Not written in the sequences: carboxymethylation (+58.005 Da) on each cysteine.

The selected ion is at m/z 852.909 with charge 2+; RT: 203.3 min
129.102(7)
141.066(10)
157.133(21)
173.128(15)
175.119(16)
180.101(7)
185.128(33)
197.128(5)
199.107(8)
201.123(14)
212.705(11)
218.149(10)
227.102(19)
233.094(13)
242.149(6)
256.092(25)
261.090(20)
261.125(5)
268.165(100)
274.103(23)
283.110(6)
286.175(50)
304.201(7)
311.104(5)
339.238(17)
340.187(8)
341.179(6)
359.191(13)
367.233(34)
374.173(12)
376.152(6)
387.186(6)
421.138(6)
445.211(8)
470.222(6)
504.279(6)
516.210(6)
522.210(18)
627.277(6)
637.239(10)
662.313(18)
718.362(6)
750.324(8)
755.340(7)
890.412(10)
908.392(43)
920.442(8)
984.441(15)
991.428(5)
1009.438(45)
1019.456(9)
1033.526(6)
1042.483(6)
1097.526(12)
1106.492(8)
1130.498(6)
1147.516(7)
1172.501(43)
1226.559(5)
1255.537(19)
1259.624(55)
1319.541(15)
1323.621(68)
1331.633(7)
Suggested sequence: CVIALQEGDVDTLDR
Assignment confidence: 90%
Modifications: only the fixed ones
Molecular formula: C70H117N19O28S
Theoretical neutral mass: 1703.8036 Da
Explained intensity: 11%
Backbone bonds with an ion: 9 of 14
Precursor neutral mass: 1703.803 Da
Assigned peaks:
129.102(7) <?>
141.066(10) <?>
157.133(21) <?>
173.128(15) <?>
175.119(16) <y1>
180.101(7) <?>
185.128(33) <?>
197.128(5) <?>
199.107(8) <?>
201.123(14) <?>
212.705(11) <?>
218.149(10) <?>
227.102(19) <?>
233.094(13) <a2>
242.149(6) <?>
256.092(25) <?>
261.090(20) <b2>
261.125(5) <?>
268.165(100) <?>
274.103(23) <?>
283.110(6) <?>
286.175(50) <?>
304.201(7) <?>
311.104(5) <?>
339.238(17) <?>
340.187(8) <?>
341.179(6) <?>
359.191(13) <?>
367.233(34) <?>
374.173(12) <b3>
376.152(6) <?>
387.186(6) <?>
421.138(6) <?>
445.211(8) <b4>
470.222(6) <?>
504.279(6) <y4>
516.210(6) <?>
522.210(18) <?>
627.277(6) <?>
637.239(10) <?>
662.313(18) <?>
718.362(6) <y6>
750.324(8) <?>
755.340(7) <?>
890.412(10) <y8>
908.392(43) <?>
920.442(8) <?>
984.441(15) <?>
991.428(5) <?>
1009.438(45) <?>
1019.456(9) <y9>
1033.526(6) <?>
1042.483(6) <?>
1097.526(12) <?>
1106.492(8) <?>
1130.498(6) <y10-NH3>
1147.516(7) <y10>
1172.501(43) <?>
1226.559(5) <?>
1255.537(19) <?>
1259.624(55) <?>
1319.541(15) <?>
1323.621(68) <?>
1331.633(7) <y12>
Probably co-isolated: GTDIM[+15.9949]YTGTLDCWR, 2+, precursor 853.37. Ions: b3 274.103, b4 387.186, y3 522.210, y4 637.239, y5 750.324, y7 908.392, y8 1009.438, y9 1172.501, y10 1319.541

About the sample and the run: Species listed for the study: Callithrix jacchus and Mus musculus. The study tracks how the protein composition of the postsynaptic density changes during brain development in mice (2 to 12 weeks) and common marmosets (0 to 24 months) using label-free proteomics of purified postsynaptic density fractions. This dataset holds a single marmoset brain run, so it supports no within-dataset comparison. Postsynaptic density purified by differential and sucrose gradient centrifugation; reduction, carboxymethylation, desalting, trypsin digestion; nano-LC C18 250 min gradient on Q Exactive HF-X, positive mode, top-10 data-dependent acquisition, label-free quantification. Recorded for this sample: health: normal; time: adult; extract: postsynaptic density fraction. The protein sample was treated with trypsin for digestion. Tandem mass spectra were obtained on Q Exactive HF-X by means of HCD fragmentation.